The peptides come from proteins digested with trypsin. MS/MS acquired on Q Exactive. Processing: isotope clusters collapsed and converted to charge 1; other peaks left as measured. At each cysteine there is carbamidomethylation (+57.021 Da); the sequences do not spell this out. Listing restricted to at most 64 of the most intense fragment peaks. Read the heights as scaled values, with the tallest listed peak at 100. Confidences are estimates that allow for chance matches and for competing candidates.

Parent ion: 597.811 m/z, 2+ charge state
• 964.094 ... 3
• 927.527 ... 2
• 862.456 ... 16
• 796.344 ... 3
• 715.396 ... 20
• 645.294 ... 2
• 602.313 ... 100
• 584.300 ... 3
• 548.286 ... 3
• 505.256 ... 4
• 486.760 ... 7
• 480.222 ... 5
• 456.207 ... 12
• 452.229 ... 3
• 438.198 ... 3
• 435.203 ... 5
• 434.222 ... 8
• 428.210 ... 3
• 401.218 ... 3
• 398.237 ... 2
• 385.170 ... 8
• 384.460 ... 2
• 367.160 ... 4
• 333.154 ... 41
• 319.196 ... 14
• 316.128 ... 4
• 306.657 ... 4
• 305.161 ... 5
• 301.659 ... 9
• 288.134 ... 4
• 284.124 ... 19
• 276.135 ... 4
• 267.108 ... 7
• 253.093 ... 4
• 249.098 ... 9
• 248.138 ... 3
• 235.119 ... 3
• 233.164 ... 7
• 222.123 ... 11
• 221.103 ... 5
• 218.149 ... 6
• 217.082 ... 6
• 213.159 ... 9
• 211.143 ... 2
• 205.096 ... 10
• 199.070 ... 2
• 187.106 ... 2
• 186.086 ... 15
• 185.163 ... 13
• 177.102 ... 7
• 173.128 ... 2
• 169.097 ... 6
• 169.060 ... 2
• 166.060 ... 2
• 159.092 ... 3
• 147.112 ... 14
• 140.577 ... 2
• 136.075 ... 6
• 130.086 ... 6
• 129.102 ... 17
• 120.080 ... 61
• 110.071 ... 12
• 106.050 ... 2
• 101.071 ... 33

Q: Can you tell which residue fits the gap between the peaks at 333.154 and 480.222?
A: A residue mass of 147.068, that of phenylalanine (F), matches the observed gap of 147.068.

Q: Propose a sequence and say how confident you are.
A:
* FGQFIPADTAK (99%)

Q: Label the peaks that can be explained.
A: imm. Q (101.071) | imm. F (120.080) | y1-H2O (129.102) | y1-NH3 (130.086) | y1 (147.112) | int PA (169.097) | a2 (177.102) | int GQ (186.086) | int DT-H2O (199.070) | b2 (205.096) | int IP (211.143) | int DT (217.082) | y2 (218.149) | int QF-CO (248.138) | int QF (276.135) | int PAD (284.124) | y6++ (301.659) | a3 (305.161) | b3-NH3 (316.128) | y3 (319.196) | b3 (333.154) | int PADT (385.170) | y4 (434.222) | a4 (452.229) | int PADTA (456.207) | b4 (480.222) | y9-H2O++ (486.760) | y5 (505.256) | y6-H2O (584.300) | y6 (602.313) | y7 (715.396) | y8 (862.456)

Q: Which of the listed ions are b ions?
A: b2, b3 and b4.